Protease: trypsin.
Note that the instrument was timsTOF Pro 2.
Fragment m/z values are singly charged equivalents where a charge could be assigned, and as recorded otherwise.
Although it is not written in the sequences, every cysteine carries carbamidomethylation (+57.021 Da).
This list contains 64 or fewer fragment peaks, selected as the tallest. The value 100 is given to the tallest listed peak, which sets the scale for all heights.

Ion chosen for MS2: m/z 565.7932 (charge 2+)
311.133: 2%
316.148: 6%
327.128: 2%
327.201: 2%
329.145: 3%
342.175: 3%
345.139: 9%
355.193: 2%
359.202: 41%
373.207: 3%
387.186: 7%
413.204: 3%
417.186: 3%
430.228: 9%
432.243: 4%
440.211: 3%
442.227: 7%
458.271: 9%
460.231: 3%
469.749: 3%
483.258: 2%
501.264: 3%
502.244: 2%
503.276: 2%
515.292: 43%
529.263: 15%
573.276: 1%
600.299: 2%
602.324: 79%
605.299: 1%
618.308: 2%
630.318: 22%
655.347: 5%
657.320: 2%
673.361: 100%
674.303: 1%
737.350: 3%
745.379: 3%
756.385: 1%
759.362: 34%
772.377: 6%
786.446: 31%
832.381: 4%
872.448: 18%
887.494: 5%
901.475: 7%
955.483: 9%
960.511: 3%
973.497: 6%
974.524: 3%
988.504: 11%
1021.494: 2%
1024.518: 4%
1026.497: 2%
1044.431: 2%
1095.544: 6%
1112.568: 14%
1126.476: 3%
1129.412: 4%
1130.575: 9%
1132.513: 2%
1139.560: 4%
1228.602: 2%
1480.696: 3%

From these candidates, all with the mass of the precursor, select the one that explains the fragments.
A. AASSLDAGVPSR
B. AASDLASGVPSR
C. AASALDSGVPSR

B fits best.

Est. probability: 0.99
Interpreted peaks: 316.148 = internal SDL, 327.128 = b4-H2O, 342.175 = y3-NH3, 345.139 = b4, 359.202 = y3, 387.186 = internal ASDL, 440.211 = b5-H2O, 442.227 = y9-H2O 2+, 458.271 = y4, 501.264 = a6, 515.292 = y5, 529.263 = b6, 602.324 = y6, 655.347 = y7-H2O, 673.361 = y7, 772.377 = b9, 786.446 = y8, 901.475 = y9, 988.504 = y10, 1130.575 = parent